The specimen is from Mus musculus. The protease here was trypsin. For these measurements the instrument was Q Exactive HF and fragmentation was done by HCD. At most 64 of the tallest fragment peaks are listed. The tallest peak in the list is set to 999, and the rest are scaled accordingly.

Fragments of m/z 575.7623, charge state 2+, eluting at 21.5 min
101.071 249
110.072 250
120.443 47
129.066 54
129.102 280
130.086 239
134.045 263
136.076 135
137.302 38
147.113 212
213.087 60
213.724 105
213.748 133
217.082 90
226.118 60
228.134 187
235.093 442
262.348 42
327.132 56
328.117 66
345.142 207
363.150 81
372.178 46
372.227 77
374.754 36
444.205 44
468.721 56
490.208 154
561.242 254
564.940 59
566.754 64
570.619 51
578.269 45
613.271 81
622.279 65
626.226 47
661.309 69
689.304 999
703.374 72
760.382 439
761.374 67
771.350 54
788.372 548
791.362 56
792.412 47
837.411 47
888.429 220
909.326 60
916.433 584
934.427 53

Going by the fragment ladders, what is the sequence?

Precursor neutral mass is 1149.510 Da (m/z 575.7623, charge state 2+).

We read the y series from the C-terminus, starting from water plus a proton (19.018):
y1 134.045: +115.027 = D
y2 235.093: +101.048 = T
y3 363.150: +128.057 = Q
y? 661.309: +298.159 = unidentified residues
MH+ minus the last y ion: 489.21 = unidentified residues

Beginning at a proton (1.007), read the b ions from the N-terminus:
b? 490.208: +489.201 = unidentified residues
b? 561.242: +71.034 = A
b? 689.304: +128.062 = Q
b? 788.372: +99.068 = V
b? 916.433: +128.061 = Q
Last b -> MH+ - H2O (whole peptide): 216.07 = a gap that fits C + L/I, or D + T, or E + S (order open)

What the steps support is [489.201 Da]AQVQTD; they leave the rest open.

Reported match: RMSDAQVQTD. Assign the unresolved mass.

489.201: RMSD, 489.201 by calculation
Calculated mass 1149.508 Da; observed 1149.510 Da.

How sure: 99%
Peak annotations:
y1 134.05
y2 235.09
y3 363.15
y6 661.31
b4 490.21
b5 561.24
b6 689.30
b7 788.37
b8 916.43
y2-H2O 217.08
y3-H2O 345.14
y4-H2O 444.21
b7-NH3 771.35
a7 760.38
p-H2O^2 566.75
int(QV) 228.13
Imm-Q 101.07